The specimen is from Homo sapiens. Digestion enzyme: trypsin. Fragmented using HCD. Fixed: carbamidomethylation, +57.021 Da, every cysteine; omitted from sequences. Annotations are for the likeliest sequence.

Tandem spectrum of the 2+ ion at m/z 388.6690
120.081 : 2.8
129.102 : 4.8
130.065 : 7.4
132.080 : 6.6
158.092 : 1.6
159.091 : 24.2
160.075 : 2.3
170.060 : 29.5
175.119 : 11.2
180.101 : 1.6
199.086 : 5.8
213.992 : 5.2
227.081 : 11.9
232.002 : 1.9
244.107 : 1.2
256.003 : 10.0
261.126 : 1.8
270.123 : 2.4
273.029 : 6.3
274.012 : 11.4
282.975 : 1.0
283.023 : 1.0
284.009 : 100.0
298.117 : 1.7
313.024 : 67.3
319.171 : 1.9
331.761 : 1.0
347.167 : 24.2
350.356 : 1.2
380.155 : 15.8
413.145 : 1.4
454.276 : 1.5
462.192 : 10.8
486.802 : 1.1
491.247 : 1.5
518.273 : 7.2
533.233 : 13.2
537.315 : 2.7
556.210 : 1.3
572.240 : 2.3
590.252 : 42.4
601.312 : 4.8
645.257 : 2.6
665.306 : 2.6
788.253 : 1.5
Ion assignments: 175.119 is y1 +R; 347.167 is y3 +GD; 462.192 is y4 +D; 533.233 is y5 +A; 590.252 is y6 +G; 244.107 is b2 +WG; 158.092 is y1-NH3; 572.240 is y6-H2O; 380.155 is precursor-NH3 2+; 159.091 is Imm-W
Match: WGADGDR
How sure: 99%
Modifications: none | Molecular formula: C32H45N11O12 | Mass error: -1.9 ppm | Bond coverage: 5 of 6 | Precursor neutral mass: 775.323 Da